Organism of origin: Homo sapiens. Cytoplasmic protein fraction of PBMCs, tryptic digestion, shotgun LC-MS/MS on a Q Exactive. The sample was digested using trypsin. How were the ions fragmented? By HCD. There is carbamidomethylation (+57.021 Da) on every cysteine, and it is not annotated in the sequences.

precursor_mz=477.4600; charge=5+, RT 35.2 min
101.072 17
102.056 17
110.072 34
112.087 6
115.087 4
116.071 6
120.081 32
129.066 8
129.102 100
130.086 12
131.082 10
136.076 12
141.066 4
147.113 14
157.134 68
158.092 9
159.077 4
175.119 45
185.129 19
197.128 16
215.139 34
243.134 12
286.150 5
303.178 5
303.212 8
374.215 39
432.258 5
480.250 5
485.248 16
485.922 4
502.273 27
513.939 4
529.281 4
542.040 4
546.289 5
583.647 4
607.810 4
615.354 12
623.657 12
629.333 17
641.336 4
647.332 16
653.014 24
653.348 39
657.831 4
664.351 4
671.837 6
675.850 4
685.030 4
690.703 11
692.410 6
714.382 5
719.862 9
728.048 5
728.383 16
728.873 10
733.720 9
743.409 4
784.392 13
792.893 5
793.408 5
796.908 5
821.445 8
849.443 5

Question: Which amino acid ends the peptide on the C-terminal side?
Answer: R (arginine).

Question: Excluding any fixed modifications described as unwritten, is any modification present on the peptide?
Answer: The answer is no.

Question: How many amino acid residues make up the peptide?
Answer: It contains 20 residues.

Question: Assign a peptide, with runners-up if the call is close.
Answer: ALELAHRELQGRHEQLQAQR (confidence 0.99)

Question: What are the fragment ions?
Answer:
  101.072 imm Q
  102.056 imm E
  110.072 imm H
  112.087 imm R-NH3
  157.134 a2
  158.092 y1-NH3
  175.119 y1
  185.129 b2
  215.139 int LE-CO
  243.134 int LE
  286.150 y2-NH3
  303.178 y2
  374.215 y3
  485.248 y4-NH3
  502.273 y4
  583.647 y14^3+
  615.354 y5
  629.333 y15^3+
  653.014 y16^3+
  653.348 y16^3+ isotope
  675.850 y11^2+
  690.703 y17^3+
  733.720 y18^3+
  743.409 y6
  796.908 y13^2+

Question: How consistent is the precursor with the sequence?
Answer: That is an error of +0.3 ppm, since the calculated m/z is 477.4599.

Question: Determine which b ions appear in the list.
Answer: b2.

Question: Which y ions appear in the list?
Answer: y1, y2, y3, y4, y5, y6, y11, y13, y14, y15, y16, y17 and y18.

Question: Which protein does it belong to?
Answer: Coiled-coil domain-containing protein 88B (CCDC88B, A6NC98), residues 1108 to 1127.